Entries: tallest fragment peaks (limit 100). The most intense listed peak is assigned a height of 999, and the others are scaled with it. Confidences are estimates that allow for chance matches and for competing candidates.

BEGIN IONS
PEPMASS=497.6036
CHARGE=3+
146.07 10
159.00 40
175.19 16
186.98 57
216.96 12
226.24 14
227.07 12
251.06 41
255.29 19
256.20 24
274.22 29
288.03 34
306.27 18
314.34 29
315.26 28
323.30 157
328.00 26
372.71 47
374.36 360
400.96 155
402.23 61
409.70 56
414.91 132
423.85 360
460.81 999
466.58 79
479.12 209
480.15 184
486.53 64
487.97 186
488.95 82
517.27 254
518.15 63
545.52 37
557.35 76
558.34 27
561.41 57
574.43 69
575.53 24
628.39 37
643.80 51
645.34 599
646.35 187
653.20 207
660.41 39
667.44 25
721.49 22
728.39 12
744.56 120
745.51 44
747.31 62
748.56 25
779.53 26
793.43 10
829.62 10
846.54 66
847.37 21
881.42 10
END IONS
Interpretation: SVKLEW(+3.99)VQDNIR
Confidence in the match: 85%
Mods: oxidation to kynurenine on W6
Chemical formula: C65H107N19O21
Theoretical neutral mass: 1489.7889 Da
Error: +0.1 ppm
Bond coverage: 6 of 11
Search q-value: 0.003
From protein: Pre-mRNA-processing factor 6 (PRPF6, O94906)
Residues: 681-692
Species: Homo sapiens
Peak annotations:
- 323.30: y(5)++
- 372.71: y(6)++
- 374.36: b(6)++
- 402.23: y(3)
- 414.91: b(7)-H2O++
- 423.85: b(7)++
- 479.12: b(8)-H2O++ or b(8)-NH3++
- 487.97: b(8)++
- 517.27: y(4)
- 518.15: y(4) isotope
- 545.52: b(9)++
- 557.35: b(5)
- 558.34: b(5) isotope
- 628.39: y(5)-NH3
- 645.34: y(5)
- 646.35: y(5) isotope
- 653.20: y(10)++
- 744.56: y(6)
- 745.51: y(6) isotope
- 747.31: b(6)
- 846.54: b(7)
- 847.37: b(7) isotope

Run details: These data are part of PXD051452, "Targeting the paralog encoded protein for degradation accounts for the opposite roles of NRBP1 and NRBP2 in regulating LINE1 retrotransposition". The origin of the sample is Homo sapiens. CHAPS lysis, anti-NRBP1/2 or IgG immunoprecipitation on Protein G Dynabeads, 4–12% Bis-Tris gel, in-gel trypsin digestion; nanoLC C18 on LTQ Orbitrap XL (TOP5) or Orbitrap Elite (TOP25), data-dependent acquisition. Sample conditions: strain: MCF-7; material: cells; extract: immunoprecipitate, in-gel trypsin digest. Digestion enzyme: trypsin. MS2 resolution: low (0.5 m/z tolerance).